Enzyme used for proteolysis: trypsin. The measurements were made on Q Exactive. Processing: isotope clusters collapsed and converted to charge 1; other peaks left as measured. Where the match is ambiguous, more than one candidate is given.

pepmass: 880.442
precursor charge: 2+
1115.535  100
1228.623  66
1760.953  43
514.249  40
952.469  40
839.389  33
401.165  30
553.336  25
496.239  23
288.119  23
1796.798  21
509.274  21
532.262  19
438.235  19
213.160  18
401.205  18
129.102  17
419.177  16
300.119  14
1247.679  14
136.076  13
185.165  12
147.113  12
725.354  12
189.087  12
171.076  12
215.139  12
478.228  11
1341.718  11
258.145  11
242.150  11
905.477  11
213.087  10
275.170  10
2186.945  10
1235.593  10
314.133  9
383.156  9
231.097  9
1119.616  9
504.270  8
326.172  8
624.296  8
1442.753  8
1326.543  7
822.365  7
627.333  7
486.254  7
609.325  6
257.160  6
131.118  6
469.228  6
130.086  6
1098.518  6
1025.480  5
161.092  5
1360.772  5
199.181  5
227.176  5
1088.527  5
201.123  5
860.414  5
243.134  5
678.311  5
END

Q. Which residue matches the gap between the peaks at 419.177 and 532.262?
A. Between the peaks lies a gap of 113.085, matching leucine or isoleucine (L/I), for which the residue mass is 113.084.

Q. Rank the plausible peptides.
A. STETLIYLNTDAYQK - 0.99

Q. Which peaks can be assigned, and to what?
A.
1115.535	y9
1228.623	y10
514.249	b5-18
952.469	y8
839.389	y7
401.165	b4-18
288.119	internal-TDA
509.274	y4
532.262	b5
438.235	y3
129.102	y1-18
419.177	b4
300.119	b3-18
136.076	imm. Y
147.113	y1
725.354	y6
189.087	b2
171.076	b2-18
215.139	internal-TL
1341.718	y11
258.145	y2-17
213.087	internal-TE-18
275.170	y2
231.097	internal-TE
504.270	a5
624.296	y5
1442.753	y12
822.365	y7-17
627.333	b6-18
257.160	y2-18
130.086	y1-17
1098.518	y9-17
161.092	a2
199.181	internal-LI-28
227.176	internal-LI

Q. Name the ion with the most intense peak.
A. The ion observed at m/z 1115.535 is y9. It represents the last 9 residues (YLNTDAYQK), charge 1+.